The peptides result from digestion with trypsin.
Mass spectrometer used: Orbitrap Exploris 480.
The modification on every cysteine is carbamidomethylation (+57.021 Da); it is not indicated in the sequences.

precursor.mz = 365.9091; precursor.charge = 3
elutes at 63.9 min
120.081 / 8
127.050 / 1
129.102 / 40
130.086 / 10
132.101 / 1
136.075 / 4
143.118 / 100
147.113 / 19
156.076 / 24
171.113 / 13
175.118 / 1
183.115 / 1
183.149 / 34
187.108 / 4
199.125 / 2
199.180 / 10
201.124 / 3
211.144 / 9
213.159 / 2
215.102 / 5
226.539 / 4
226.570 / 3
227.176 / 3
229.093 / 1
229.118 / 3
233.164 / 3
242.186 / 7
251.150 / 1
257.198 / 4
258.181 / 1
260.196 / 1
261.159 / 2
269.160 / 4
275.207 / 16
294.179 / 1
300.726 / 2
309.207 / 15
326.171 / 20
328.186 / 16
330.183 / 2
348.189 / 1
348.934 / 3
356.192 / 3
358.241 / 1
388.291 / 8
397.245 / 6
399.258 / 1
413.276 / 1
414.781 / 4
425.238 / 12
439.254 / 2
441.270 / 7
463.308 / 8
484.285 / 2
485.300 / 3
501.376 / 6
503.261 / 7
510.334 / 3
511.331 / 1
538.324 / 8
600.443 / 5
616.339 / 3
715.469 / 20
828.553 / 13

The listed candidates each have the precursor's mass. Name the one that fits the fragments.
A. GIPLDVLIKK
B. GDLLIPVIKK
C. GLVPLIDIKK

Option A: GIPLDVLIKK. The b and y ions that match come to 12 for A, 3 for B and 5 for C.

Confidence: very strong
Assigned peaks: 147.113 (y1 +K); 275.207 (y2 +K); 388.291 (y3 +I); 501.376 (y4 +L); 600.443 (y5 +V); 300.726 (y5(2+)); 715.469 (y6 +D); 358.241 (y6(2+)); 828.553 (y7 +L); 414.781 (y7(2+)); 463.308 (y8(2+) +P); 309.207 (y8(3+)); 171.113 (b2 +GI); 129.102 (y1-H2O); 130.086 (y1-NH3); 257.198 (y2-H2O); 258.181 (y2-NH3); 511.331 (y9-NH3(2+)); 143.118 (a2); 183.149 (internal IP-CO); 187.108 (internal DV-CO); 199.180 (internal LI-CO); 201.124 (internal LD-CO); 211.144 (internal IP); 213.159 (internal VL); 215.102 (internal DV); 227.176 (internal LI); 229.118 (internal LD); 242.186 (internal IK); 326.171 (internal PLD); 328.186 (internal LDV); 425.238 (internal PLDV); 439.254 (internal IPLD); 441.270 (internal LDVL); 538.324 (internal PLDVL)